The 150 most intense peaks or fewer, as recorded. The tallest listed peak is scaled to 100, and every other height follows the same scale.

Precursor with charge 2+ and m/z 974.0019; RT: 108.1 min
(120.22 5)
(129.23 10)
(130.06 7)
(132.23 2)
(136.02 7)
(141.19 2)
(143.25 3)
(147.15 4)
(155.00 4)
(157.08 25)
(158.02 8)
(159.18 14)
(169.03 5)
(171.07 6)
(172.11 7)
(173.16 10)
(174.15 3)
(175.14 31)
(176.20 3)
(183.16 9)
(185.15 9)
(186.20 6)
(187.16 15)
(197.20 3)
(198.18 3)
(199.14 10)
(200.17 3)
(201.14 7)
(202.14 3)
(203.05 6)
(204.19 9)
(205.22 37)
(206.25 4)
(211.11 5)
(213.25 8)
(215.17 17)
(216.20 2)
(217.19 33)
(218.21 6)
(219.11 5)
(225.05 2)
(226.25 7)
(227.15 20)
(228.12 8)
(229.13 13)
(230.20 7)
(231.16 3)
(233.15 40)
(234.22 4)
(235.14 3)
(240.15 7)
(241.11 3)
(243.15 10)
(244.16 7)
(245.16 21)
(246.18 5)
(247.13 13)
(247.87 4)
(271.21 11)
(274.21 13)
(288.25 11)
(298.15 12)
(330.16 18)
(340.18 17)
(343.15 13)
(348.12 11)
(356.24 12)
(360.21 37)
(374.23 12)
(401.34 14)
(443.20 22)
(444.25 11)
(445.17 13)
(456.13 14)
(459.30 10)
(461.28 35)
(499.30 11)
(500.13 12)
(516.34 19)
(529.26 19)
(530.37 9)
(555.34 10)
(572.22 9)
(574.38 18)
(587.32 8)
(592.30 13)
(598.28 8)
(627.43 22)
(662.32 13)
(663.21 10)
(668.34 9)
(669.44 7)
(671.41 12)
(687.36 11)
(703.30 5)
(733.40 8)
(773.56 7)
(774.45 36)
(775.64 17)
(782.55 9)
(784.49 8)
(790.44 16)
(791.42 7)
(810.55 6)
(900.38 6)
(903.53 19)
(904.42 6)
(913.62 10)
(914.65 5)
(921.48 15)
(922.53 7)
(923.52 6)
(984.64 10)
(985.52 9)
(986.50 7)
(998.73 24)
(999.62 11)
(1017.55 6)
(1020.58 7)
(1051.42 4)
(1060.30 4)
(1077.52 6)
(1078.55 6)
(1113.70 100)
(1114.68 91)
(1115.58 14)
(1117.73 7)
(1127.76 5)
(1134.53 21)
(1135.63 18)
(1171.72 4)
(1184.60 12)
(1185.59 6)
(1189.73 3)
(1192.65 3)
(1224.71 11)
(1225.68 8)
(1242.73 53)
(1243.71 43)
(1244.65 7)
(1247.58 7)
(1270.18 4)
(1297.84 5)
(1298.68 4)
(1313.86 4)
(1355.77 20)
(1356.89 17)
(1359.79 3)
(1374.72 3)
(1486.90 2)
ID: TMIDMIEPIEFPELLR
Match probability: 99%
Other candidates: none found
Mods: none; Formula: C88H143N19O26S2; Calculated monoisotopic mass: 1945.9893 Da; Error: -0.0 ppm; Matched intensity: 35%; Cleavages seen: 12 of 15; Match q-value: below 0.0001; Neutral mass: 1945.989 Da; Order taken from the database: T1-M2, I3-D4, P8-I9
Explained peaks:
y1 +R	175.14
y2 +L	288.25
y3 +L	401.34
y4 +E	530.37
y5 +P	627.43
y6 +F	774.45
y7 +E	903.53
y9 +PI	1113.70
y10 +E	1242.73
y11 +I	1355.77
y12 +M	1486.90
b2 +TM	233.15
b4 +ID	461.28
b5 +M	592.30
y1-H2O	157.08
y2-NH3	271.21
y10-H2O	1224.71
b2-H2O	215.17
b4-H2O	443.20
b6-H2O	687.36
a2	205.22
F immonium	120.22
y6 isotope	775.64
y7 isotope	904.42
y10 isotope	1243.71
y11 isotope	1356.89

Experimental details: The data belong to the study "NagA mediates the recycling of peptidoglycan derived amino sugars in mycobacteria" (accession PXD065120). Derived from Mycolicibacterium smegmatis. The sample: material: whole cells; medium: Middlebrook 7H9; time: mid-exponential phase (OD600 0.8); genotype: wild type. Enzyme used for proteolysis: trypsin. The data come from Orbitrap Fusion. Expect fragment mass errors of up to 0.5 m/z.